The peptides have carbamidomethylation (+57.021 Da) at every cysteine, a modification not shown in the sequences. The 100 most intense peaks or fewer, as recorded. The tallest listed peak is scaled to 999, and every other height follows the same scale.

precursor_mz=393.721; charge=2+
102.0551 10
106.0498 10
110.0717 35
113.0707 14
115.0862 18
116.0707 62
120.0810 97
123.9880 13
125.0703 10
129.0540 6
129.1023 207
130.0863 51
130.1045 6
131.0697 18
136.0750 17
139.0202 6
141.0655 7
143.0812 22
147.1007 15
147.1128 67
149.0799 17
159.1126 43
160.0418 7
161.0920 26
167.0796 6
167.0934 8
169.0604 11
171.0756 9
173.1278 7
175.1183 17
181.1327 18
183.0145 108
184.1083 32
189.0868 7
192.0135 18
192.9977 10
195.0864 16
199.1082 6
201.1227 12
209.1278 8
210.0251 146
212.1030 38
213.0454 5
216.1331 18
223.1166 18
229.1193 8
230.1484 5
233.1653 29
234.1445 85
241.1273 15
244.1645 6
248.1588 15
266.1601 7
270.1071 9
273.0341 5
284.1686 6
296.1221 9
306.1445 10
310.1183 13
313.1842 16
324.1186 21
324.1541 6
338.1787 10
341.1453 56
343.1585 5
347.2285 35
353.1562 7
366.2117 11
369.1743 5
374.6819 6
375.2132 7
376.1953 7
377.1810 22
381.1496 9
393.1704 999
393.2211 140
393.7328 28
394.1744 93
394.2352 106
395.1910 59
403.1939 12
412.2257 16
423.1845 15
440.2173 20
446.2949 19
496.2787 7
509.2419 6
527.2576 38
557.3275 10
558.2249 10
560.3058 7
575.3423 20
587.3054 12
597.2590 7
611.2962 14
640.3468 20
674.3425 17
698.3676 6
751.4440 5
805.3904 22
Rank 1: [+26.0157]-ANEVISK [90%]
PTMs: an acetaldehyde adduct on the N-terminus; Calculated monoisotopic mass: 785.4283 Da; Explained intensity: 21%; Cleavages seen: 5 of 6; Protein's organism: Homo sapiens; Precursor neutral mass: 785.427 Da; Order not shown by the fragments: A1-N2
Annotated peaks: 102.0551 -> Imm-E, 129.1023 -> y1-H2O, 130.0863 -> y1-NH3, 130.1045 -> y1-H2O iso1, 147.1128 -> y1, 184.1083 -> a2, 212.1030 -> b2, 216.1331 -> y2-H2O, 234.1445 -> y2, 324.1186 -> b3-NH3, 341.1453 -> b3, 343.1585 -> NEV internal, 347.2285 -> y3, 423.1845 -> b4-NH3, 440.2173 -> b4, 446.2949 -> y4, 557.3275 -> y5-H2O, 575.3423 -> y5

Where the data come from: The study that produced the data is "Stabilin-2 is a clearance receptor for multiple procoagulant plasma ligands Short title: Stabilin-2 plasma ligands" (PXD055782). The material is from Homo sapiens. The proteins underwent trypsin digestion. The instrument in this experiment was Q Exactive; ions were fragmented by HCD.